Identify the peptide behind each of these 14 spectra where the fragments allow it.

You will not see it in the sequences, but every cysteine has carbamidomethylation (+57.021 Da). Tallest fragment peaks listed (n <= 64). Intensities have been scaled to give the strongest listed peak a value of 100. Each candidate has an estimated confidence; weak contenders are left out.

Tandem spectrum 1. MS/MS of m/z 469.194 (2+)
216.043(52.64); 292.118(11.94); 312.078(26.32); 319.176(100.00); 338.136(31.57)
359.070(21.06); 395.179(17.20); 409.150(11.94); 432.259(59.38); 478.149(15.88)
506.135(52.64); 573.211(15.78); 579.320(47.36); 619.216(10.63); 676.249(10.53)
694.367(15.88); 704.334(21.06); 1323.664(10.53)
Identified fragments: 319.18 (y3), 432.26 (y4), 579.32 (y5), 694.37 (y6), 359.07 (b2), 506.14 (b3), 619.22 (b4), 676.25 (b5), 216.04 (a1), 478.15 (a3)
Likeliest peptide: Y(+79.97)DFIGSR
Chance of being right: 0.99
Mods: phosphorylation on Y1
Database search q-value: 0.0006
From protein: Galactitol 1-phosphate 5-dehydrogenase (gatD, P0A9S4)

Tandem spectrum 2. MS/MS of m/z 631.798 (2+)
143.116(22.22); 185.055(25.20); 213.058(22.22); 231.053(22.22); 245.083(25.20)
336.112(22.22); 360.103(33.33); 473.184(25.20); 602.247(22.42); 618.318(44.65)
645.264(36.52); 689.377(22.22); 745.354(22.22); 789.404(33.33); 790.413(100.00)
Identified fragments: 618.32 (y5), 790.41 (y7), 360.10 (b3), 473.18 (b4), 645.26 (b6)
Likeliest peptide: DDELTAIESNR
Chance of being right: 0.90
Mods: none
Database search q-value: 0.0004
From protein: RNA polymerase-associated protein RapA (rapA, P60241)

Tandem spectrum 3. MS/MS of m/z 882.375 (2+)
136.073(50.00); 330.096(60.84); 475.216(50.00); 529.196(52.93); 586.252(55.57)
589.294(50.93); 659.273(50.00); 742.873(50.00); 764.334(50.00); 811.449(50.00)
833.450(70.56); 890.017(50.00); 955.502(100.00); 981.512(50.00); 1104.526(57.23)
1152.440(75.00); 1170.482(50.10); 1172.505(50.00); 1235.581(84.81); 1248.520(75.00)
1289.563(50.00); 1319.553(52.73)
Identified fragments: 529.20 (y4), 1172.51 (y11), 1319.55 (y12), 1104.53 (b11), 1235.58 (b12)
Likeliest peptide: VETDFAAEVAAMS(+79.97)KQS
Chance of being right: 0.80
Close rivals: VETDFAAEVAAMSKQS(+79.97) (0.10)
The peaks do not settle the modification site.
From protein: Elongation factor Ts (tsf, P0A6P3)

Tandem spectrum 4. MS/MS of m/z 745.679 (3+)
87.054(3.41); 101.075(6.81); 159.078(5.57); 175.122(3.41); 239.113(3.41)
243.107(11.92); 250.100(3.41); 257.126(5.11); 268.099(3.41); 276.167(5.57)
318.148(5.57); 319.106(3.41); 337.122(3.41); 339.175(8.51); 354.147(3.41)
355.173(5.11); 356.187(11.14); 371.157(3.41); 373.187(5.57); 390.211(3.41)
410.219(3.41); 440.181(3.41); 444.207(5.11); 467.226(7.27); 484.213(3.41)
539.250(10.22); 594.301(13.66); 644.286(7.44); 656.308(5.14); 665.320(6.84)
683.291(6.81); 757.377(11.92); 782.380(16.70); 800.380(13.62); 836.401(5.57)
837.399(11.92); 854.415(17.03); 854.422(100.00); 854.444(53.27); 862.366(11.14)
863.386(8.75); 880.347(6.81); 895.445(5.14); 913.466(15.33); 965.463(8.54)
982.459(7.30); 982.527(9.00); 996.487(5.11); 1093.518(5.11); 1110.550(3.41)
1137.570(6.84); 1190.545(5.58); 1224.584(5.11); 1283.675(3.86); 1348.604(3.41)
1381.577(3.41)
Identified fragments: 175.12 (y1), 276.17 (y2), 390.21 (y3), 594.30 (y5), 757.38 (y6), 854.42 (y7), 982.46 (y8), 1110.55 (y9), 1224.58 (y10), 159.08 (b2), 1381.58 (b13), 373.19 (y3-NH3), 836.40 (y7-H2O), 837.40 (y7-NH3), 965.46 (y8-NH3), 1093.52 (y9-NH3), 782.38 (y14-NH3^2), 644.29 (b7-H3PO4), 800.38 (b9-H3PO4), 880.35 (b9-H2O), 913.47 (b10-H3PO4), 318.15 (internal PYG)
Likeliest peptide: GTVS(+79.97)TESGVLNQQPYGFNTR
Chance of being right: 0.50
Close rivals: GTVSTES(+79.97)GVLNQQPYGFNTR (0.25); GTVST(+79.97)ESGVLNQQPYGFNTR (0.20)
The peaks do not settle the modification site.
From protein: Peroxiredoxin OsmC (osmC, P0C0L2)

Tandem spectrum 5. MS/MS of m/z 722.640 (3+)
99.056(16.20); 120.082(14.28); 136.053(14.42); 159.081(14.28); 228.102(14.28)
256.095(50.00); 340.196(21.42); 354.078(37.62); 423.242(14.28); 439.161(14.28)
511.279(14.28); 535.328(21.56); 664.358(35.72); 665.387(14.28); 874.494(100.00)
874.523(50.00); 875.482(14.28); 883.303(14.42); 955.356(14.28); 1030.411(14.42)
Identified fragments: 535.33 (y4), 664.36 (y5), 874.49 (y7), 511.28 (y8^2), 256.10 (b3-H3PO4), 120.08 (F immonium)
Likeliest peptide: S(+79.97)GEIDM(+15.99)TNNSM(+15.99)PIELFQK
Chance of being right: 0.75
Close rivals: SGEIDM(+15.99)TNNS(+79.97)M(+15.99)PIELFQK (0.10); another sequence or form (0.15)
The peaks do not settle the modification site.
From protein: Periplasmic oligopeptide-binding protein OppA (oppA, P23843)

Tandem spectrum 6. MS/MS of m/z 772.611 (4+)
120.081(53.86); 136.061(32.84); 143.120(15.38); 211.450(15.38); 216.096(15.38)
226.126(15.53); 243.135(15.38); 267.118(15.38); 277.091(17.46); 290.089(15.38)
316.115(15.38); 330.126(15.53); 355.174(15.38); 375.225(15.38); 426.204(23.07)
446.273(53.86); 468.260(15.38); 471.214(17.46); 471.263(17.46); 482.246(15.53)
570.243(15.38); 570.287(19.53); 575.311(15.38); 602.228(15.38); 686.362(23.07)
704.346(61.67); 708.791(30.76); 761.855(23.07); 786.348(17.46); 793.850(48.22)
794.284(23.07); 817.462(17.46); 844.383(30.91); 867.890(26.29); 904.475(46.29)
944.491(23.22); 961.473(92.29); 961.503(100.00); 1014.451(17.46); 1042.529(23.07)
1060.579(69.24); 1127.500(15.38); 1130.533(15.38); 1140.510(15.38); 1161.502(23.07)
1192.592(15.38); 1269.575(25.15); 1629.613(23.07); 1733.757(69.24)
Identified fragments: 375.23 (y3), 446.27 (y4), 575.31 (y5), 704.35 (y6), 904.48 (y8), 961.47 (y9), 1060.58 (y10), 1161.50 (b10), 793.85 (b14^2), 1733.76 (b15), 1014.45 (b17^2), 1042.53 (y10-H2O), 1127.50 (b20-NH3^2), 143.12 (a2), 316.12 (internal EGE), 426.20 (internal PEQA), 120.08 (F immonium)
Likeliest peptide: GIM(+15.99)EGEYDHLPEQAFYMVGSIEEAVEK
Chance of being right: 0.90
Mods: oxidation on M3
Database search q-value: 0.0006
From protein: ATP synthase subunit beta (atpD, P0ABB6)

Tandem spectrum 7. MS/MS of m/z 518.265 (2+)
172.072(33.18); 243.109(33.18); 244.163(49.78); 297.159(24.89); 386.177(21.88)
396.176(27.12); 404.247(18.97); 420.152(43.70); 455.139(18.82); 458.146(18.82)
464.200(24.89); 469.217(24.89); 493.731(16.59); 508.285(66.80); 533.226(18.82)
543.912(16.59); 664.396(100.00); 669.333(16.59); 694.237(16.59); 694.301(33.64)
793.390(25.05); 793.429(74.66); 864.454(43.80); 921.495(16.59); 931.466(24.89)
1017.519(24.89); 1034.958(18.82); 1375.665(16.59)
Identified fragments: 508.29 (y4), 793.43 (y7), 864.45 (y8), 921.50 (y9), 172.07 (b2), 243.11 (b3)
Likeliest peptide: NGAEGVGLYR
Chance of being right: 0.90
Mods: none
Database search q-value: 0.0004
From protein: Phosphoenolpyruvate-protein phosphotransferase (ptsI, P08839)

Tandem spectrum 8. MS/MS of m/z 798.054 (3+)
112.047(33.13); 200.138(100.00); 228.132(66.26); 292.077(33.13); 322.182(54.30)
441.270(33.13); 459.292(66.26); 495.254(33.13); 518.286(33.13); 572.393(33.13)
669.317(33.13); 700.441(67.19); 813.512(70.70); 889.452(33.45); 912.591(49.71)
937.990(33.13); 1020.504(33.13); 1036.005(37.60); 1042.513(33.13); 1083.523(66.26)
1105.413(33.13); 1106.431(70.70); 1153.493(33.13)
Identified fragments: 459.29 (y4), 700.44 (y7), 813.51 (y8), 912.59 (y9), 228.13 (b2), 200.14 (a2)
Likeliest peptide: NICM(+15.99)VYAHNDDMVIGAIQAIK
Chance of being right: 0.60
Close rivals: NICMVYAHNDDM(+15.99)VIGAIQAIK (0.30)
The peaks do not settle the modification site.
From protein: Galactofuranose-binding protein YtfQ (ytfQ, P39325)

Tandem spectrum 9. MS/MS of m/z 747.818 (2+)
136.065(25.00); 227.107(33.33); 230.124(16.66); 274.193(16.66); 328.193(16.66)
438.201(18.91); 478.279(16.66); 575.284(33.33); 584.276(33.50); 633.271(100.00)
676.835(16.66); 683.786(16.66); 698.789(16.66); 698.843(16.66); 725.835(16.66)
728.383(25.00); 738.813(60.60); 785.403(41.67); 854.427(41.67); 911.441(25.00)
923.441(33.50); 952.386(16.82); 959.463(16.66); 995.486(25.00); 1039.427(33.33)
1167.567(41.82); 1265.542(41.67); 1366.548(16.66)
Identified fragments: 478.28 (y4), 728.38 (y6), 785.40 (y7), 952.39 (y8), 1039.43 (y9), 1265.54 (y11), 633.27 (y11^2), 1366.55 (y12), 683.79 (y12^2), 854.43 (y8-H3PO4), 584.28 (y11-H3PO4^2), 438.20 (b5-H2O), 738.81 (parent-H2O^2)
Likeliest peptide: GATPESS(+79.97)GSYGFVR
Chance of being right: 0.95
Mods: phosphorylation on S7
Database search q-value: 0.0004
From protein: Antigen 43 (flu, P39180)

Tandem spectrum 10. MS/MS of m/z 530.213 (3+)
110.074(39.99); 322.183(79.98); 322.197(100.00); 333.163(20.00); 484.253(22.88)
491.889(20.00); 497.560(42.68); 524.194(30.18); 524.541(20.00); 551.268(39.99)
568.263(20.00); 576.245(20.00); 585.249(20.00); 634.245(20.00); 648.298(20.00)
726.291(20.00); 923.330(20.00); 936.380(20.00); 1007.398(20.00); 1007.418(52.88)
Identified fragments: 322.18 (y2), 551.27 (y4), 726.29 (y12^2), 936.38 (y8-H3PO4), 1007.42 (y9-H3PO4), 568.26 (y10-H3PO4^2), 497.56 (parent-H3PO4^3), 524.54 (parent-NH3^3), 110.07 (H immonium)
Likeliest peptide: HSMKASS(+79.97)DNNDFR
Chance of being right: 0.65
Close rivals: HSMKAS(+79.97)SDNNDFR (0.30)
The peaks do not settle the modification site.
From protein: Antigen 43 (flu, P39180)

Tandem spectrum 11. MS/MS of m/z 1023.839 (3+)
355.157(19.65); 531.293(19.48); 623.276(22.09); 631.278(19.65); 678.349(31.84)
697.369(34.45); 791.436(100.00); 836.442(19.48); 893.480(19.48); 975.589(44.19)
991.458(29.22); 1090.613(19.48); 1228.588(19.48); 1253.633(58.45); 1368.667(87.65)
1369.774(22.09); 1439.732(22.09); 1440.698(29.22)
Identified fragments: 531.29 (y5), 678.35 (y6), 791.44 (y7), 1253.63 (y11), 1368.67 (y12), 1439.73 (y13), 991.46 (b10), 697.37 (b8-H3PO4), 893.48 (b10-H3PO4), 355.16 (internal PQE)
Likeliest peptide: AGGKTQT(+79.97)APVATPQELADYDAIIFGTPTR
Chance of being right: 0.45
Close rivals: AGGKT(+79.97)QTAPVATPQELADYDAIIFGTPTR (0.40); AGGKTQTAPVAT(+79.97)PQELADYDAIIFGTPTR (0.05)
The peaks do not settle the modification site.
From protein: NAD(P)H dehydrogenase (quinone) (wrbA, P0A8G6)

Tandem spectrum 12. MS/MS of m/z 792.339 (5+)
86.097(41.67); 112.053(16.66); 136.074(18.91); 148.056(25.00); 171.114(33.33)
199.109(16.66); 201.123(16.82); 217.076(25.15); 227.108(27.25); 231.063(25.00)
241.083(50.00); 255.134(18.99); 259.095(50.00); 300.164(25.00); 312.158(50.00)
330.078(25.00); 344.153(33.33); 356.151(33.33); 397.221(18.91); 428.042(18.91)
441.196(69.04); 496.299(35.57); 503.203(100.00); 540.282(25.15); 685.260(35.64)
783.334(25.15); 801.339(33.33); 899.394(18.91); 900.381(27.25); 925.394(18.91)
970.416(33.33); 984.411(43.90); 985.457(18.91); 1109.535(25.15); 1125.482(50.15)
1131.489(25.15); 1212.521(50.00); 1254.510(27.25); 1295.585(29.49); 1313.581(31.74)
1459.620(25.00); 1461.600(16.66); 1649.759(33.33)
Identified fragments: 503.20 (y4), 171.11 (b2), 984.41 (b9), 1212.52 (b11), 1313.58 (b12), 259.10 (y2-H2O), 1295.59 (b12-H2O), 312.16 (internal PVD), 86.10 (L/I immonium)
Likeliest peptide: VAEPVDEEDLDTIDGSAAEGDDEIAPEVDVDDEPEEE
Chance of being right: 0.60
Close rivals: another sequence or form (0.40)

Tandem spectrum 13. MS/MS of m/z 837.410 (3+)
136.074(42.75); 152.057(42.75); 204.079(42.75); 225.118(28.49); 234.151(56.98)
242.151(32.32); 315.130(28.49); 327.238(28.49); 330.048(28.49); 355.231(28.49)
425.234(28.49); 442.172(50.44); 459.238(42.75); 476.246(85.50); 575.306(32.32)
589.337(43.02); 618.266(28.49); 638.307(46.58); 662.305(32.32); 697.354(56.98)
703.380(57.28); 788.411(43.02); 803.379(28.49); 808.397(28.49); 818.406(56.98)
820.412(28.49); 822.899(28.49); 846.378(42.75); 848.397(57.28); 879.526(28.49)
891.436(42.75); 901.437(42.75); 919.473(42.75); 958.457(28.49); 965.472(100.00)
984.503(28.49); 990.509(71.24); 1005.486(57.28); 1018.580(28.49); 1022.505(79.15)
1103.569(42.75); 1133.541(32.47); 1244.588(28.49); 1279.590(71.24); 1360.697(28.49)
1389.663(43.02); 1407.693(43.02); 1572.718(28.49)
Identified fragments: 234.15 (y2), 476.25 (y4), 589.34 (y5), 703.38 (y6), 818.41 (y7), 965.47 (y8), 1022.51 (y9), 1279.59 (y11), 919.47 (b9), 990.51 (b10), 1103.57 (b11), 1360.70 (b13), 1005.49 (y9-NH3), 1133.54 (y10-NH3), 1389.66 (y12-H2O), 822.90 (y15-H2O^2), 618.27 (b6-H2O), 901.44 (b9-H2O), 242.15 (internal VAA), 315.13 (internal QGE)
Likeliest peptide: FSSQGEIVAALQEQGFDNINQSK
Chance of being right: 0.90
Mods: none
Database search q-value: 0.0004
From protein: Arginine repressor (argR, P0A6D1)

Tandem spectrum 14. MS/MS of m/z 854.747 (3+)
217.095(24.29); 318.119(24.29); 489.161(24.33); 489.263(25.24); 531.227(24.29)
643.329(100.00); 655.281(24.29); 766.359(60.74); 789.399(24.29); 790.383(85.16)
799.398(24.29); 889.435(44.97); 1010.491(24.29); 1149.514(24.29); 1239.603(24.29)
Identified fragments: 489.26 (y4), 643.33 (y6), 790.38 (y7), 889.44 (y8), 1149.51 (y10), 766.36 (y14^2), 789.40 (b8), 1239.60 (b12-H2O)
Likeliest peptide: TTDVTGTIELPEGVEMVM(+15.99)PGDNIK
Chance of being right: 0.90
Mods: oxidation on M18
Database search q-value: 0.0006
From protein: Elongation factor Tu (tufA, P0A6N3)

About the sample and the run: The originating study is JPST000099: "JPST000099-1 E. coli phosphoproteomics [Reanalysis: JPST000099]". The sample was sourced from Escherichia coli. For digestion, trypsin was used. Instrument: TripleTOF 5600.